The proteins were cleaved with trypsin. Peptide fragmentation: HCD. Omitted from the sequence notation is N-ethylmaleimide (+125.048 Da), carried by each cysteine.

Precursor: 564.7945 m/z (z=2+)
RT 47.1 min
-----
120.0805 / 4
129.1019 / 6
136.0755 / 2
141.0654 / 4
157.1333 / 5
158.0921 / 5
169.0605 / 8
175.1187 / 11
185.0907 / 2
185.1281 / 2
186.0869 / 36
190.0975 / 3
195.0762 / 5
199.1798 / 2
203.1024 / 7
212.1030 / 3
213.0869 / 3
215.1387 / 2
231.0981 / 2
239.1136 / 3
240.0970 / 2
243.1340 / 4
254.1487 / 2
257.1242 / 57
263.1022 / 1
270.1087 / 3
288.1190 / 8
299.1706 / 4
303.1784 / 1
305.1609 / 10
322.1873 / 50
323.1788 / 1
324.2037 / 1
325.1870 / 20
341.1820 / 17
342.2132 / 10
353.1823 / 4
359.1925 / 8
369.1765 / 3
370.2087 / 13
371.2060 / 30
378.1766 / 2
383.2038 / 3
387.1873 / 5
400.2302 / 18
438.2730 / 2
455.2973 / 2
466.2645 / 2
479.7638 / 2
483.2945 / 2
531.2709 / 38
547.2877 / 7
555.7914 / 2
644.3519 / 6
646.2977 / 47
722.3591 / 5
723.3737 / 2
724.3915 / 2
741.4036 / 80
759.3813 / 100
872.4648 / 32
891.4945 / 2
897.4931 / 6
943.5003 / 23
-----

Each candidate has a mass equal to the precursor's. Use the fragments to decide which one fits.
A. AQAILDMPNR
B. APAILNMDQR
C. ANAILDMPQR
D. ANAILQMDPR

C; ANAILDMPQR. The matched b and y ions number 1 for A, 2 for B, 12 for C and 9 for D.

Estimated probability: 99%
Matched peaks: y1 at 175.1187, y2 at 303.1784, y3 at 400.2302, y4 at 531.2709, y5 at 646.2977, y6 at 759.3813, y7 at 872.4648, y8 at 943.5003, b2 at 186.0869, b3 at 257.1242, b4 at 370.2087, b5 at 483.2945, y3-NH3 at 383.2038, b2-NH3 at 169.0605, b3-H2O at 239.1136, b3-NH3 at 240.0970, b4-NH3 at 353.1823, b5-NH3 at 466.2645, a2 at 158.0921, a4 at 342.2132, a5 at 455.2973, p-H2O++ at 555.7914, internal AI-CO at 157.1333, internal AI at 185.1281, internal NAI at 299.1706
Apparently also in the isolation window: ETGVPPSVWR (2+), giving b2 at 231.0981, b3 at 288.1190, b4 at 387.1873, y5 at 644.3519, y6 at 741.4036, y8 at 897.4931